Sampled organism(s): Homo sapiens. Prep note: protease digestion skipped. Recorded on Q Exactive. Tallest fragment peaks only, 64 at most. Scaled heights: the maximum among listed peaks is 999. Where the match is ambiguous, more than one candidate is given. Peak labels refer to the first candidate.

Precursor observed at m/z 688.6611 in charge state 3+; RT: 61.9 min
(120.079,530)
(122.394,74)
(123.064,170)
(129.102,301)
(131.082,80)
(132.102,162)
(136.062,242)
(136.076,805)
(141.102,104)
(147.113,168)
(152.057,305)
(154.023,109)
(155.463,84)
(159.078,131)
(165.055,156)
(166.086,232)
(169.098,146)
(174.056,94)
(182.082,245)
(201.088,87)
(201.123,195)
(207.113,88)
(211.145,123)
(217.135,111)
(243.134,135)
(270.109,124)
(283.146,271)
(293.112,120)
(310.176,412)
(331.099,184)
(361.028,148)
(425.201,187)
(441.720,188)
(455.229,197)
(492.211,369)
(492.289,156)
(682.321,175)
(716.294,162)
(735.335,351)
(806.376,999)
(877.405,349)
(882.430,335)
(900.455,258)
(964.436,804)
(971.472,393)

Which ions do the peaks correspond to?
147.11 (y1) | 310.18 (y2) | 425.20 (y3) | 735.34 (y5) | 806.38 (y6) | 877.41 (y7) | 964.44 (y8) | 169.10 (b2) | 900.46 (b9) | 971.47 (b10) | 129.10 (y1-H2O) | 682.32 (b7-H2O) | 882.43 (b9-H2O) | 141.10 (a2) | 131.08 (SA-CO internal) | 159.08 (SA internal) | 201.09 (AE internal) | 201.12 (SI internal) | 455.23 (PPPY internal) | 120.08 (imm. F) | 136.08 (imm. Y)

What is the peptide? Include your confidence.
APPPYSSISAESAAYFDYK [high, 99%]

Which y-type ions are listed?
y1, y2, y3, y5, y6, y7 and y8.

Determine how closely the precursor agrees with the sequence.
The m/z calculates to 688.6581, so the error is +4.4 ppm.

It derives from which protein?
NEDD4 family-interacting protein 1 (NDFIP1, Q9BT67), residues 38 to 56.